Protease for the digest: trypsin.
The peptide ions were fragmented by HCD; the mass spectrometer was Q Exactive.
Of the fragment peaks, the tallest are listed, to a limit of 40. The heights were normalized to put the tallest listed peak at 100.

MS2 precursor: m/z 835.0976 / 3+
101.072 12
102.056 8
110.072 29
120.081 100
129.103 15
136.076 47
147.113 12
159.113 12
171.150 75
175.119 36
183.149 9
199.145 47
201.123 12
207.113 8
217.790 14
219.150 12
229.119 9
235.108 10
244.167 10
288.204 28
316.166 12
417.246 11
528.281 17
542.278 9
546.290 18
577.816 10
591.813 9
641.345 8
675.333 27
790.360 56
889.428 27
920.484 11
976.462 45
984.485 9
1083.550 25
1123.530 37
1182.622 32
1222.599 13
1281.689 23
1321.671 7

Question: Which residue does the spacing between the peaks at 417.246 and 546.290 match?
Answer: Observed 129.044, residue mass 129.043, matched to glutamate (E).

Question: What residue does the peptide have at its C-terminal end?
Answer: R (arginine).

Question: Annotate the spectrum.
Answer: 120.08 [imm F], 171.15 [a2], 790.36 [y6], 136.08 [imm Y], 199.15 [b2], 976.46 [y8], 1123.53 [y9], 175.12 [y1], 1182.62 [b10], 110.07 [imm H], 288.20 [y2], 889.43 [y7], 675.33 [y5], 1083.55 [b9], 1281.69 [b11], 546.29 [y4], 528.28 [y4-H2O], 1222.60 [y10], 201.12 [int. VE-CO], 417.25 [y3], 920.48 [b8], 235.11 [int. FS], 591.81 [b10 2+], 542.28 [b9 2+], 229.12 [int. VE], 207.11 [int. FS-CO], 641.35 [b11 2+], 102.06 [imm E], 1321.67 [y11]

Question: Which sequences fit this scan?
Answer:
1) VVEDLINHYVVVFSVDEEELR (confident)